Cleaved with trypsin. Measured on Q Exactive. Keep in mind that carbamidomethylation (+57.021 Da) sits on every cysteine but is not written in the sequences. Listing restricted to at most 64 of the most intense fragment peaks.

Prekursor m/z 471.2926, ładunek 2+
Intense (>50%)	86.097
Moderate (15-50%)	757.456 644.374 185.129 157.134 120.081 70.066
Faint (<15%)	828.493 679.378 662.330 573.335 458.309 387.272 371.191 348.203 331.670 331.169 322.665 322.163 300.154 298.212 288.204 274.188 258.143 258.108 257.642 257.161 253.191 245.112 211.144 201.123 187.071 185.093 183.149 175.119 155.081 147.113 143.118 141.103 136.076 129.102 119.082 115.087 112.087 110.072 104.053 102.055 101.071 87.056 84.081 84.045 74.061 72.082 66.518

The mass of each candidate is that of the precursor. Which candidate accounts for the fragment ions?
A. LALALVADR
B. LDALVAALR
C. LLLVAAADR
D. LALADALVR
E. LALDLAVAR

Option D.

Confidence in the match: 99%
What each peak is: 86.10 Imm-L/I | 157.13 a2 | 185.13 b2 | 644.37 y6 | 757.46 y7 | 175.12 y1 | 573.34 y5 | 458.31 y4 | 72.08 Imm-V | 828.49 y8 | 298.21 b3 | 300.15 internal LAD | 371.19 internal ALAD | 258.11 internal ADA | 257.16 y2-17 | 274.19 y2 | 387.27 y3 | 112.09 Imm-R-17 | 187.07 internal AD